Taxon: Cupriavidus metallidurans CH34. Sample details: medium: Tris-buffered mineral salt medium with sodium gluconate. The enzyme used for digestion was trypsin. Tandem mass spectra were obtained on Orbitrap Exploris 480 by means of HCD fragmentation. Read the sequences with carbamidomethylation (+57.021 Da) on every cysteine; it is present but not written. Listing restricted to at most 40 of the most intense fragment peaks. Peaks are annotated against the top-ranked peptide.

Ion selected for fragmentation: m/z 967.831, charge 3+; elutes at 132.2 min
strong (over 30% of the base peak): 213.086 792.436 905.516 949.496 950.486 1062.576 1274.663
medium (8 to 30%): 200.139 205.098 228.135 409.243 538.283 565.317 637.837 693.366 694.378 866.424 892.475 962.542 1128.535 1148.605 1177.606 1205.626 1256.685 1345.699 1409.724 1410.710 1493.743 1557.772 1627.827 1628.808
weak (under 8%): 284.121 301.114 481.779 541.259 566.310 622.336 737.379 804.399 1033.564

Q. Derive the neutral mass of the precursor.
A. Neutral mass = 3 × (m/z − 1.00728) = 2900.471 Da.

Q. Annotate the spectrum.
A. y3 +YVK at 409.243 | y4 +E at 538.283 | y6 +GV at 694.378 | y8 +PT at 892.475 | y9 +G at 949.496 | y10 +I at 1062.576 | y11 +D at 1177.606 | y12 +P at 1274.663 | y12^2 at 637.837 | y13 +A at 1345.699 | b2 +NI at 228.135 | b5 +LHS at 565.317 | b6 +G at 622.336 | b7 +A at 693.366 | b8 +V at 792.436 | b9 +I at 905.516 | b10 +G at 962.542 | b10^2 at 481.779 | b11 +A at 1033.564 | b12 +D at 1148.605 | b13 +G at 1205.626 | b15 +FG at 1409.724 | b17 +FA at 1627.827 | a2 at 200.139 | int(GF) at 205.098 | int(PD) at 213.086 | int(APD) at 284.121 | int(GADG) at 301.114

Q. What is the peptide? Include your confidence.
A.
1) NILHSGAVIGADGFGFAPDIGPTGVEYVK 99%

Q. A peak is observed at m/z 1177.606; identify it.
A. Assignment for m/z 1177.606: y11, i.e. the last 11 residues (DIGPTGVEYVK), charge 1+.

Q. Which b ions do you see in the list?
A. b2, b5, b6, b7, b8, b9, b10, b11, b12, b13, b15 and b17.

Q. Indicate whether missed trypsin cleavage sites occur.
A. Zero missed sites.

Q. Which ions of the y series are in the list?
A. y3, y4, y6, y8, y9, y10, y11, y12 and y13.